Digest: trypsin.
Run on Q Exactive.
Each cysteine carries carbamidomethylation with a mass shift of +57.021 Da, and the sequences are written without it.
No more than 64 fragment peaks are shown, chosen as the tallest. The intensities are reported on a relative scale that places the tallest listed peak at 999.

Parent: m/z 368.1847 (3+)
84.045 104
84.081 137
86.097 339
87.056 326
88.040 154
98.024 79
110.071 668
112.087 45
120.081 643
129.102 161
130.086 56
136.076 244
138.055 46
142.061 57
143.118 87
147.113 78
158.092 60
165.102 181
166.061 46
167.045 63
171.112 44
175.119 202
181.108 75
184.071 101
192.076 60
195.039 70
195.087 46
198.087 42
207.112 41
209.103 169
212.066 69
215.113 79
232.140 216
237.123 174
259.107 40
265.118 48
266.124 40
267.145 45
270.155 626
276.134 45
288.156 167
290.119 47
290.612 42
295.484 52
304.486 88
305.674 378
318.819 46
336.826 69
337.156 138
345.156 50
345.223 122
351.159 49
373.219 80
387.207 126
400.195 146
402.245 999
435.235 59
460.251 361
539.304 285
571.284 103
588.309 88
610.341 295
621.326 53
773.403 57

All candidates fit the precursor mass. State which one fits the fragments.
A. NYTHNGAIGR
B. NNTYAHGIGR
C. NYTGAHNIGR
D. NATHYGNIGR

(B)
b and y ions matched in the spectrum: 3 for A, 10 for B, 3 for C and 3 for D.

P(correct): 99%
Peak labels:
* 86.097 = Imm-L/I
* 87.056 = a1
* 110.071 = Imm-H
* 112.087 = Imm-R-17
* 136.076 = Imm-Y
* 143.118 = int GI-28
* 158.092 = y1-17
* 171.112 = int GI
* 175.119 = y1
* 181.108 = int AH-28
* 195.087 = int HG
* 209.103 = int AH
* 212.066 = b2-17
* 215.113 = y2-17
* 232.140 = y2
* 237.123 = int TY-28
* 265.118 = int TY
* 266.124 = int AHG
* 270.155 = y5^2+
* 305.674 = y6^2+
* 345.223 = y3
* 387.207 = y7^2+
* 402.245 = y4
* 539.304 = y5
* 610.341 = y6
* 773.403 = y7